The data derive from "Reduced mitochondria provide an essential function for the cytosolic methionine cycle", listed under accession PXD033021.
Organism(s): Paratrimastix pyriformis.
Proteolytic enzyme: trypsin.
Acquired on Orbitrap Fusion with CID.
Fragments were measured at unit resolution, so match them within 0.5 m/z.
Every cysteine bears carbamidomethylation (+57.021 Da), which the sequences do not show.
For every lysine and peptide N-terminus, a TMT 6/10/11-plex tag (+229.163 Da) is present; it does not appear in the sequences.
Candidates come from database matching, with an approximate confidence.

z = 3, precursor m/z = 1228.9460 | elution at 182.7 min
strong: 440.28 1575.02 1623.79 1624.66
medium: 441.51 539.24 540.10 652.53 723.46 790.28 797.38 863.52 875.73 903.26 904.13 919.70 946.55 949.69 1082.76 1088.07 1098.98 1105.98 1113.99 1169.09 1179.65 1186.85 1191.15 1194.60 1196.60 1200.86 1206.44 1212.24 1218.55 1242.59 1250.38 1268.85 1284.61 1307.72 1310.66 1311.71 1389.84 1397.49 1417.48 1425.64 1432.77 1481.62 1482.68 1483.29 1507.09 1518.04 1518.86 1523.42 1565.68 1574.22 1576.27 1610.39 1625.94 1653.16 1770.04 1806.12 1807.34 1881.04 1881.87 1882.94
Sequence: DSGTAEGAFELSEEDLPDPVAAESMALALVPAPR (prob. 90%)
Modified residues: only the fixed ones; Chemical formula: C157[13C]4H255N38[15N]O57S; Theoretical neutral mass: 3683.8079 Da; Precursor mass error: +2.2 ppm; Intensity explained: 36%; Cleavages seen: 10 of 33
Fragment assignments: 440.28 = y4 | 539.24 = y5 | 652.53 = y6 | 723.46 = y7 | 790.28 = b6 | 903.26 = y18(2+) | 1194.60 = b10 | 1307.72 = b11 or y13-H2O | 1310.66 = y25(2+) | 1389.84 = b25(2+) | 1425.64 = b26(2+) | 1481.62 = b27(2+) | 1574.22 = b29(2+) | 1575.02 = y16-H2O | 1624.66 = a14 | 1881.04 = b16